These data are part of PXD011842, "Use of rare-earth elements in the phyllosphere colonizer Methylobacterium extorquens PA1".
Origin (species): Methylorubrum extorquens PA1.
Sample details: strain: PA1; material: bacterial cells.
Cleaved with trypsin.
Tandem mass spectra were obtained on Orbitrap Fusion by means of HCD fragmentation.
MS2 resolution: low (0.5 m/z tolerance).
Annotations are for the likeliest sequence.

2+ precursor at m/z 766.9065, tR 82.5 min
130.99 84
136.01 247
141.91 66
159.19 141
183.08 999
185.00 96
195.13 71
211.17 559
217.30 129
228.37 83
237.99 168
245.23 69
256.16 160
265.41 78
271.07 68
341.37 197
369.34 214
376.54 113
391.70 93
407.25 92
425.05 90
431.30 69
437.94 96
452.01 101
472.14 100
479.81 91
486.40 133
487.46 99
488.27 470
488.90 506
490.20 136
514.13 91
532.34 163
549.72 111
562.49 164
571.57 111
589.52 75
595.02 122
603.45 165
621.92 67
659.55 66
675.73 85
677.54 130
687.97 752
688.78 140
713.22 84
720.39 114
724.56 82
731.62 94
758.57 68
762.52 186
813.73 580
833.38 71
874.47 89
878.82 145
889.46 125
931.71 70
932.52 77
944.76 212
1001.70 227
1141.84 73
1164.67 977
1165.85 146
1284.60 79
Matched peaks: 490.20 (y4), 603.45 (y5 +L), 813.73 (y7 +PI), 407.25 (y7 2+), 944.76 (y8 +M), 1001.70 (y9 +G), 1164.67 (y10 +Y), 687.97 (y12 2+ +PI), 731.62 (y13 2+ +S), 159.19 (b2 +AS), 256.16 (b3 +P), 369.34 (b4 +I), 532.34 (b5 +Y), 589.52 (b6 +G), 720.39 (b7 +M), 571.57 (b6-H2O), 130.99 (a2), 228.37 (a3), 341.37 (a4), 136.01 (immonium Y), 1165.85 (y10 iso1)
Rank 1: ASPIYGMPILDVEK
How sure: 99%
Alternatives: none found
Calculated monoisotopic mass: 1531.7956 Da; Precursor error: +1.8 ppm; Intensity explained: 44%; Protein match: NAD(P) transhydrogenase subunit beta (pntB, A0A1S1P869); Location: 407-420; Stretches of unproven order: P8-I9, D11-K14